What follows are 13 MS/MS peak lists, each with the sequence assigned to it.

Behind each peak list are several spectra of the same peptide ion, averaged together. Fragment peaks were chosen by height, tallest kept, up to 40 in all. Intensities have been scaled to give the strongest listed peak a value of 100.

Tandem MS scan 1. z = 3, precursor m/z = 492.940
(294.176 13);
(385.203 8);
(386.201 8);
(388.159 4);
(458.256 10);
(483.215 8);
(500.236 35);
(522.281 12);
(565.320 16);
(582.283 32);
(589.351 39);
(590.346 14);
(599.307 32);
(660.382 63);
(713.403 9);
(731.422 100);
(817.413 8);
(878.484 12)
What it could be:
  LNTGNVFAALESLK (90%)
Modified residues: none; Matched intensity: 89%
Ions assigned: 385.203 int. AALE; 386.201 b4; 458.256 y4-H2O; 483.215 b5-NH3; 500.236 b5; 582.283 b6-NH3; 589.351 y5; 590.346 y5 isotope; 599.307 b6; 660.382 y6; 713.403 y7-H2O; 731.422 y7; 817.413 b8; 878.484 y8

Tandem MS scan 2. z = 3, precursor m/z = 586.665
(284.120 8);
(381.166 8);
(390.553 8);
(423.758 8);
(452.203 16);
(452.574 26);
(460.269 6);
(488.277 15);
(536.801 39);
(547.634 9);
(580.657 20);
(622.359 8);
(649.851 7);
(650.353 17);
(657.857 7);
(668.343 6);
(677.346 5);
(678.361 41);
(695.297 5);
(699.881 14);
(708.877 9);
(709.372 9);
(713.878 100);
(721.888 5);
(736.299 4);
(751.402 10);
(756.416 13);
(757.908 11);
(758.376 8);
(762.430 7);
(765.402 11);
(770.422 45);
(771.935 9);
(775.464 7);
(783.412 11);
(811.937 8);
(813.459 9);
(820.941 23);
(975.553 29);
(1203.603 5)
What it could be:
  PKPKPQVAEPPEGALTV (99%)
Modified residues: none; Matched intensity: 71%
Ions assigned: 284.120 int. PEG; 381.166 int. PPEG; 423.758 b8++; 452.203 int. PPEGA; 460.269 y5; 488.277 b9++; 536.801 b10++; 580.657 precursor-H2O+++; 649.851 b12++; 668.343 y7-H2O; 678.361 b13++; 709.372 y14-H2O++; 713.878 b14++; 757.908 y15-H2O++; 765.402 y8-H2O; 770.422 b15++; 775.464 b7; 783.412 y8; 811.937 b16-H2O++; 820.941 b16++; 975.553 b9

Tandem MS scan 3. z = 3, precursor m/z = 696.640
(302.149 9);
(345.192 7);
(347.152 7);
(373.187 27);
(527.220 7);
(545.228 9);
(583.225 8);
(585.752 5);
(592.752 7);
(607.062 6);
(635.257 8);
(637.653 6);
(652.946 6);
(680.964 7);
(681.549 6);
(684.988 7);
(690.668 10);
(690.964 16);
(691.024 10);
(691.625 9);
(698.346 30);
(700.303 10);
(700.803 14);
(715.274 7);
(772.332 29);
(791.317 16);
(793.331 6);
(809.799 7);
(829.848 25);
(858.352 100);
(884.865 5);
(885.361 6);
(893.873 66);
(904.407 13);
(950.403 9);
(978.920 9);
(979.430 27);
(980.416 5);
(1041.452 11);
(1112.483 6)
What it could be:
  MGLAGDGSADTAHLSNNEN(+0.98)GR (85%)
  MGLAGDGSADTAHLSNN(+0.98)ENGR (10%)
  MGLAGDGSADTAHLSN(+0.98)NENGR (5%)
Same sequence; the site is what is uncertain.
Modified residues: deamidation on N19; Matched intensity: 70%
Ions assigned (top candidate): 302.149 b3; 345.192 a4; 373.187 b4; 527.220 b6-H2O; 545.228 b6; 592.752 b13++; 652.946 y20+++; 690.964 precursor-NH3+++; 700.303 y13++; 700.803 y13++ isotope; 772.332 y15++; 791.317 y7; 829.848 y16++; 858.352 y17++; 884.865 y18-H2O++; 885.361 y18-NH3++; 893.873 y18++; 904.407 y8; 950.403 y19++; 978.920 y20++; 1041.452 y9; 1112.483 y10

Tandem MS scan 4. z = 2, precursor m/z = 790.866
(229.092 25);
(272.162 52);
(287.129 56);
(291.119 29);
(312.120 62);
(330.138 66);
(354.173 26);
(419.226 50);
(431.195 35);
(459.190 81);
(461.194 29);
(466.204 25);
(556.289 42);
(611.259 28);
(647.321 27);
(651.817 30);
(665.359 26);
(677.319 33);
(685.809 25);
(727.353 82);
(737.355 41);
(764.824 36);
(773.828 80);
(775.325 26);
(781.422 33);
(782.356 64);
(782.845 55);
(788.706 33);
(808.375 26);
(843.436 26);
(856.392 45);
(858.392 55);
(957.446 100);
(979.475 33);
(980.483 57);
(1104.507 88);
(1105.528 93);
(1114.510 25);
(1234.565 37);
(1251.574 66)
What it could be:
  NNTFFTEGNHFPR (99%)
Modified residues: none; Matched intensity: 55%
Ions assigned: 229.092 b2; 272.162 y2; 312.120 b3-H2O; 330.138 b3; 419.226 y3; 459.190 b4-H2O; 556.289 y4; 727.353 y6; 782.356 precursor-NH3++; 782.845 precursor-NH3++ isotope; 856.392 y7; 957.446 y8; 1104.507 y9; 1105.528 y9 isotope; 1234.565 y10-NH3; 1251.574 y10

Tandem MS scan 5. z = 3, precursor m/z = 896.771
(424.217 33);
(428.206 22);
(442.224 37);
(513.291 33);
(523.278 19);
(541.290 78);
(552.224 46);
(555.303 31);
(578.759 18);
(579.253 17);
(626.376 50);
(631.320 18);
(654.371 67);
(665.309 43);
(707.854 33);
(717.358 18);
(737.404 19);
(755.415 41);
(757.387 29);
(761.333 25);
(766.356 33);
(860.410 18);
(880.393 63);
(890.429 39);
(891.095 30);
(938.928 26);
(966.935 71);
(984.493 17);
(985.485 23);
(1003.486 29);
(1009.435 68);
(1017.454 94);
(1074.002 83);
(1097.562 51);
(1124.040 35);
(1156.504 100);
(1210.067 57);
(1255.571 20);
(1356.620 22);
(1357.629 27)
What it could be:
  LGVGDVITGGDLYATVFEN(+0.98)TLMQHH (99%)
Modified residues: deamidation on N19; Matched intensity: 52%; Protein: V-type proton ATPase catalytic subunit A (P49087)
Ions assigned: 424.217 b5-H2O; 442.224 b5; 513.291 a6; 523.278 b6-H2O; 541.290 b6; 552.224 y4; 579.253 y9++; 626.376 a7; 654.371 b7; 665.309 y5; 737.404 b8-H2O; 755.415 b8; 766.356 y6; 891.095 precursor-NH3+++; 938.928 y16++; 984.493 b11; 1009.435 y18-NH3++; 1097.562 b12; 1124.040 y20++; 1210.067 y22++; 1357.629 y11

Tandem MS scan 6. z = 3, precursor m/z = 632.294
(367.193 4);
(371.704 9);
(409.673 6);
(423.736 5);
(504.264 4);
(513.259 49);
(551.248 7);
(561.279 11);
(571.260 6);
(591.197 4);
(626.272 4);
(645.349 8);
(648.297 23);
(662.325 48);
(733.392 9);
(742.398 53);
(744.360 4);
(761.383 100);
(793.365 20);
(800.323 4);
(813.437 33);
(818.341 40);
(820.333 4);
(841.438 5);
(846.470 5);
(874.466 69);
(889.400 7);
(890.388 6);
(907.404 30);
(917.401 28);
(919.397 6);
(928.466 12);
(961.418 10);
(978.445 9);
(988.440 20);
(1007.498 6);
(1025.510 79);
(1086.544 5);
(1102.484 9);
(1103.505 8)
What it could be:
  MSFHTVDVANMTDELGK (90%)
Modified residues: none; Matched intensity: 33%
Ions assigned: 409.673 b7++; 561.279 y5; 662.325 y6; 793.365 y7; 800.323 b7-H2O; 818.341 b7; 889.400 y8-H2O; 890.388 y8-NH3; 907.404 y8; 917.401 b8; 961.418 y9-NH3; 978.445 y9; 988.440 b9; 1102.484 b10; 1103.505 b10 isotope

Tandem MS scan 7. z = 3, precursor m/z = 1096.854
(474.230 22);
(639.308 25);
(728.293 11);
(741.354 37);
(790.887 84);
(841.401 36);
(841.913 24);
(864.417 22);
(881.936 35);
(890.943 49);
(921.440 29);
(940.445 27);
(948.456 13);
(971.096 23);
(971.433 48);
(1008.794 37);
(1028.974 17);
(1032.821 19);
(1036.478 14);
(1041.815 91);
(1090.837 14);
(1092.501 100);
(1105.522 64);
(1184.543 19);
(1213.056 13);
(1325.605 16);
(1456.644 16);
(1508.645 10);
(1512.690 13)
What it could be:
  LGSLPFQAC(+57.02)EHQIVTVDC(+57.02)QPSGPQGGM(+15.99)LVF (90%)
Modified residues: carbamidomethylation on C9, carbamidomethylation on C18 and oxidation on M27; Matched intensity: 59%
Ions assigned: 639.308 y6; 741.354 b13++; 790.887 b14++; 864.417 y8; 881.936 b16-H2O++; 890.943 b16++; 921.440 y9; 948.456 b17++; 1090.837 precursor-H2O+++; 1092.501 b19++; 1105.522 y11; 1184.543 b21++; 1213.056 b22++; 1325.605 b24++; 1508.645 y14; 1512.690 b28++

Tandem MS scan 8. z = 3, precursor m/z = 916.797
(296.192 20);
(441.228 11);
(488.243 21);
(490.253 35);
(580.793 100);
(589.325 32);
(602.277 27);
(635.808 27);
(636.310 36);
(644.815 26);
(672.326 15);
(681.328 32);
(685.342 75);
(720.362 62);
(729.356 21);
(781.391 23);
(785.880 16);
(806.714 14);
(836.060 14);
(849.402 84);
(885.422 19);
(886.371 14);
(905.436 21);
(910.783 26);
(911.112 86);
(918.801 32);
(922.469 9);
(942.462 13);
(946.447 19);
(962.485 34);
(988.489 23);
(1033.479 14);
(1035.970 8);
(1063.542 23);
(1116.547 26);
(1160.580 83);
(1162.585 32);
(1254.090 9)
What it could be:
  LLSLGPDEYQATVSNPTLEMVDLSR (90%)
Modified residues: none; Matched intensity: 60%
Ions assigned: 296.192 b3-H2O; 441.228 int. PTLE; 490.253 y4; 580.793 y10++; 589.325 y5; 672.326 y12-H2O++; 681.328 y12++; 720.362 y6; 781.391 y14++; 849.402 y7; 910.783 precursor-H2O+++; 911.112 precursor-NH3+++; 962.485 y8; 988.489 b9; 1063.542 y9; 1116.547 b10; 1160.580 y10

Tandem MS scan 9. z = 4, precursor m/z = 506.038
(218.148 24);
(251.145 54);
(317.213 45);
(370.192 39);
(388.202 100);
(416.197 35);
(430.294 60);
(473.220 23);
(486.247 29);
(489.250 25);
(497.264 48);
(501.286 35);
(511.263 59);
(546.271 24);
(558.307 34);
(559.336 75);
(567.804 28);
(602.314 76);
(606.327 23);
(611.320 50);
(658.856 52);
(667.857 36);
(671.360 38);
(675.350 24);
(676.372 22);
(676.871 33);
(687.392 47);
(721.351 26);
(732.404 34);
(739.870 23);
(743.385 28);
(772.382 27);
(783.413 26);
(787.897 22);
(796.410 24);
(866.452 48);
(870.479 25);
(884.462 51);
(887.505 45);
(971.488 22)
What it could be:
  LHHIGPQTHISLQELVAK (99%)
Modified residues: none; Matched intensity: 71%; Protein: Cytochrome P450 71C3 (CYP71C3, P93703)
Ions assigned: 218.148 y2; 251.145 b2; 317.213 y3; 370.192 b3-H2O; 388.202 b3; 430.294 y4; 501.286 b4; 511.263 b9++; 558.307 b5; 559.336 y5; 567.804 b10++; 602.314 b11-H2O++; 611.320 b11++; 658.856 b12-H2O++; 667.857 b12++; 687.392 y6; 732.404 y13++; 783.413 b7; 787.897 b14-NH3++; 796.410 b14++; 866.452 b8-H2O; 870.479 y8-NH3; 884.462 b8; 887.505 y8

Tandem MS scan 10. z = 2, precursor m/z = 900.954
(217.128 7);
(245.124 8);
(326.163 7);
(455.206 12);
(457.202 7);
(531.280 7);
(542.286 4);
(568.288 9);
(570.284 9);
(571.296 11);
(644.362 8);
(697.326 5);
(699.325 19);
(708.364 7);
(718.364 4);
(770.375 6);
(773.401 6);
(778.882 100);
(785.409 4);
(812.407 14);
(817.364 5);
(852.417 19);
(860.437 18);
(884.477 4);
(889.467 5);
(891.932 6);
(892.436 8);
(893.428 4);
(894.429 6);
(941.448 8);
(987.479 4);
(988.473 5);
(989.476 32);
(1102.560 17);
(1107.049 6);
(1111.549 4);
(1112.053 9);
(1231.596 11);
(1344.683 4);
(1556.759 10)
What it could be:
  PFPDLEIESELNELR (99%)
Modified residues: none; Matched intensity: 82%
Ions assigned: 217.128 a2; 245.124 b2; 326.163 int. PDL; 455.206 int. PDLE; 457.202 b4; 531.280 y4; 542.286 a5; 568.288 int. PDLEI; 570.284 b5; 644.362 y5; 697.326 int. PDLEIE; 699.325 b6; 770.375 y13-NH3++; 773.401 y6; 778.882 y13++; 812.407 b7; 852.417 y14++; 860.437 y7; 891.932 precursor-H2O++; 892.436 precursor-NH3++; 941.448 b8; 989.476 y8; 1102.560 y9; 1231.596 y10; 1344.683 y11; 1556.759 y13

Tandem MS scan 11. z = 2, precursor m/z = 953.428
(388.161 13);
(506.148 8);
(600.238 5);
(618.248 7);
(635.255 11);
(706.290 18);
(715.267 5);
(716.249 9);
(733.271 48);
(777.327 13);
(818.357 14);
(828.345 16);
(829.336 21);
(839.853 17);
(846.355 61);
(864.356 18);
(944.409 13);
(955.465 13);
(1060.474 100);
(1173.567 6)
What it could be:
  NLC(+57.02)TEDIPVSAASEEDR (99%)
Modified residues: carbamidomethylation on C3; Matched intensity: 97%
Ions assigned: 388.161 b3; 506.148 int. C(+57.02)TED; 600.238 b5-H2O; 618.248 b5; 635.255 y5; 706.290 y6; 715.267 b6-H2O; 716.249 b6-NH3; 733.271 b6; 777.327 y7; 818.357 a7; 828.345 b7-H2O; 829.336 b7-NH3; 839.853 y15++; 846.355 b7; 864.356 y8; 944.409 precursor-H2O++; 1060.474 y10; 1173.567 y11

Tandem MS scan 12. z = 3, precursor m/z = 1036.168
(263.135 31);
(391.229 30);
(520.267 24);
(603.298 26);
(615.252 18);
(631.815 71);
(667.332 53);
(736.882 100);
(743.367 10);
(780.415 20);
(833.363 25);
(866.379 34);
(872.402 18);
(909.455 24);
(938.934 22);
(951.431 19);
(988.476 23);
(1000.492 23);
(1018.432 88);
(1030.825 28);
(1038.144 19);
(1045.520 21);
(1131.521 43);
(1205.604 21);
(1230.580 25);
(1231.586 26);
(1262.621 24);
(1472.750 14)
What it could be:
  NAPEGTYDAVIVDSSDPIGPAQELFEKPF (90%)
Modified residues: none; Matched intensity: 75%
Ions assigned: 263.135 y2; 391.229 y3; 520.267 y4; 603.298 y10++; 631.815 y11++; 667.332 y5; 736.882 y13++; 780.415 y6; 909.455 y7; 938.934 y17++; 988.476 y18++; 1018.432 b10; 1131.521 b11; 1205.604 y10; 1230.580 b12; 1231.586 b12 isotope; 1262.621 y11; 1472.750 y13

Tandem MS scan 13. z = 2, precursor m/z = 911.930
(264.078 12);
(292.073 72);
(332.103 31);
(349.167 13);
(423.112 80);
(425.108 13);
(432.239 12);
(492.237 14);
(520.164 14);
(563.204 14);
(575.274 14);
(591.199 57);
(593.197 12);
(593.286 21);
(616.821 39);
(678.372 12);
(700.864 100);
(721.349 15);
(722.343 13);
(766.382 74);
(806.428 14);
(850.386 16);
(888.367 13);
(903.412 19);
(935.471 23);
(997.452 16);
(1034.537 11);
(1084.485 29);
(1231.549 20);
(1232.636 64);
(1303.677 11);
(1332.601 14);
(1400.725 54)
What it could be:
  MC(+57.02)MPAPTVEQFVDAVK (99%)
Modified residues: carbamidomethylation on C2; Matched intensity: 74%
Ions assigned: 264.078 a2; 292.073 b2; 423.112 b3; 432.239 y4; 520.164 b4; 563.204 a5; 591.199 b5; 616.821 y11++; 678.372 y6; 700.864 y13++; 766.382 y14++; 806.428 y7; 888.367 b8; 903.412 precursor-NH3++; 935.471 y8; 1034.537 y9; 1232.636 y11; 1303.677 y12; 1400.725 y13

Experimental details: Sample from Zea mays. Fragmentation = CID.